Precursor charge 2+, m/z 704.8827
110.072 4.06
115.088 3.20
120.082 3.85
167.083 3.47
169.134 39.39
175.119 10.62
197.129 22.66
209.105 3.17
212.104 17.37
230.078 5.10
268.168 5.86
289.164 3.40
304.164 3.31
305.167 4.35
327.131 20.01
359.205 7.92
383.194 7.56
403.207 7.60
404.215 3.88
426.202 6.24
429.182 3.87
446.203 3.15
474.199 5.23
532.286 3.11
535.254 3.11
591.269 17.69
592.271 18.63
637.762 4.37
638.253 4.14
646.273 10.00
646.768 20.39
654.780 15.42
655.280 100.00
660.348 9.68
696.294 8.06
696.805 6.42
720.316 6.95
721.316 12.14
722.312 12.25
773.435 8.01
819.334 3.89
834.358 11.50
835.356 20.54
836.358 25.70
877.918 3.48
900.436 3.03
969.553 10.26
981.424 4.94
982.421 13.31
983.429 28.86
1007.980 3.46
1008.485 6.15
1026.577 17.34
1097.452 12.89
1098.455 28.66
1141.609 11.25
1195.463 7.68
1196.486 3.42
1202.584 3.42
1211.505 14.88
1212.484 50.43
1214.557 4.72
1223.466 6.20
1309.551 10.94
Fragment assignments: 169.13 a2 | 175.12 y1 | 197.13 b2 | 268.17 b3 | 383.19 b4 | 532.29 y5 | 660.35 y6 | 773.44 y7 | 969.55 y9 | 1026.58 y10 | 1141.61 y11
Candidate peptides:
* PVADGPVIQQASAR [almost certain]
Elemental formula: C60H101N19O20
Theoretical neutral mass: 1407.7470 Da
Precursor mass error: +2.7 ppm
Share of listed intensity explained: 19%
Bonds covered: 8 of 13
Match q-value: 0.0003

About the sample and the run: The sample comes from Desulfofundulus sp. TPOSR. Sample conditions: strain: TPOSR (DSM 110707); genome: GCF_011393055.1; material: cells; treatment: lactate (20 mM) as electron donor; time: mid-exponential phase. Peptides were generated by digestion with trypsin. The instrument in this experiment was Orbitrap Exploris 480; ions were fragmented by HCD.